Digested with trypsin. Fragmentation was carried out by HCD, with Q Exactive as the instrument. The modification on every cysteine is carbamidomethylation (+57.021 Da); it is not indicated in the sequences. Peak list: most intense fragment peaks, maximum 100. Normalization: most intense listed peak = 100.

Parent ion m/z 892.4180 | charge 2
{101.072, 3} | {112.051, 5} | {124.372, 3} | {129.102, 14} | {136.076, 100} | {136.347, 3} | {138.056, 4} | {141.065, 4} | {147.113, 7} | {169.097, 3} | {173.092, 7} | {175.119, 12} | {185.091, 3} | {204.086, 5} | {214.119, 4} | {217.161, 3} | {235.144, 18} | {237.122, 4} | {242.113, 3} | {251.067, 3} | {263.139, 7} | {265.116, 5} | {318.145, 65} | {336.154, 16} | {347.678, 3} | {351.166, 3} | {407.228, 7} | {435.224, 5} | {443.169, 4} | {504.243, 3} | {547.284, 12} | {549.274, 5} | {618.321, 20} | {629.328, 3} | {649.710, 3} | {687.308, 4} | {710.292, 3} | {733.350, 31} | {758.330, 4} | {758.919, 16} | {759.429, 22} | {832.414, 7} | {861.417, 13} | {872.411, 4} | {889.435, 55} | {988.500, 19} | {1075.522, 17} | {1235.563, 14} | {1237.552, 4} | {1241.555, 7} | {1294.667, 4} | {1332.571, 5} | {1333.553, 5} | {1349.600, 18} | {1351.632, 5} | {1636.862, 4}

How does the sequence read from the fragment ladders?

Since the precursor at m/z 892.4180 has charge 2+, its neutral mass is 1782.821 Da.

From the C-terminus, the y series, with water plus one proton (19.018) as its origin:
y1 147.113: +128.095 = K
y? 547.284: +400.171 = an unassigned stretch
y? 618.321: +71.037 = A
y? 733.350: +115.029 = D
y? 832.414: +99.064 = V
y? 889.435: +57.021 = G
y? 988.500: +99.065 = V
y? 1075.522: +87.022 = S
y? 1235.563: +160.041 = C(+57.02)
y? 1349.600: +114.037 = N
Whole peptide (MH+) minus the last y ion: 434.23 = an unassigned stretch

b ions, from the N-terminus, starting at a proton (1.007):
b2 173.092: +172.085 = possibly A + T (order not shown)
b3 336.154: +163.062 = Y
b4 435.224: +99.070 = V
b5 549.274: +114.050 = N
b? 1237.552: +688.278 = an unassigned stretch

Putting the steps together: {172.085}YVNCSVGVDA{400.171}K. This is not a full sequence.

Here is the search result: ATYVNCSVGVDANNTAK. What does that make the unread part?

The gap of 172.085 is AT, calculated 172.085.
The gap of 400.171 is NNTA, calculated 400.171.
Its calculated mass is 1782.821 Da, and the precursor gives 1782.821.

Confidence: 99%
Peaks accounted for: y1-H2O (129.102); Y immonium (136.076); y1 (147.113); b2 (173.092); int. VN (214.119); int. YV-CO (235.144); int. TY-CO (237.122); int. YV (263.139); int. TY (265.116); b3-H2O (318.145); b3 (336.154); a4 (407.228); b4 (435.224); y5 (547.284); b5 (549.274); y6 (618.321); y7 (733.350); y8 (832.414); y9-NH3 (872.411); y9 (889.435); y10 (988.500); y11 (1075.522); y12 (1235.563); b12 (1237.552); y13-NH3 (1332.571); y13 (1349.600)